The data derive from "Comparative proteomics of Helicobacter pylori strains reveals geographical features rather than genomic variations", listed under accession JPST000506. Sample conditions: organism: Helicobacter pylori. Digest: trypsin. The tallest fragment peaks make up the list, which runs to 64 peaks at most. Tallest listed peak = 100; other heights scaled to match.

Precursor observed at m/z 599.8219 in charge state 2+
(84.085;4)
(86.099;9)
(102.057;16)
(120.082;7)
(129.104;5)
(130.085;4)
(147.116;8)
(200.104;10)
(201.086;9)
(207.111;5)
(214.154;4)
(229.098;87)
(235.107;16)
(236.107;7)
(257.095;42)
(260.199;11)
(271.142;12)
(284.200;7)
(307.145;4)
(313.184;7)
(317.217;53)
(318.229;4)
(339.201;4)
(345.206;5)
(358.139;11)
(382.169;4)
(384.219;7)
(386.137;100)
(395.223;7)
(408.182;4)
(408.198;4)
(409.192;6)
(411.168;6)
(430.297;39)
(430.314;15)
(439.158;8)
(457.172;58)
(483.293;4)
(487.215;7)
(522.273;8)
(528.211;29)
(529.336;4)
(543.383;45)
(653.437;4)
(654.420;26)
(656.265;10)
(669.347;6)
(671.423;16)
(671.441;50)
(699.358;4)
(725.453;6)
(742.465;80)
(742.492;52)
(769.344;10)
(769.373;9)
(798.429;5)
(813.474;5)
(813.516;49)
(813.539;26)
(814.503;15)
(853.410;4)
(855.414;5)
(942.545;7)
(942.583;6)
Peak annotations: 130.085: y1-NH3, 201.086: internal EA, 229.098: a2, 257.095: b2, 260.199: y2, 313.184: internal AQI, 317.217: y3, 358.139: a3, 384.219: internal AAQI, 386.137: b3, 430.297: y4, 439.158: b4-H2O, 457.172: b4, 528.211: b5, 543.383: y5, 654.420: y6-NH3, 656.265: b6, 671.441: y6, 725.453: y7-NH3, 769.344: b7, 813.516: y8, 942.545: y9
Peptide call: C[Pyro-carbamidomethyl]LEAAQILGLK (75%)
Neutral mass: 1197.629 Da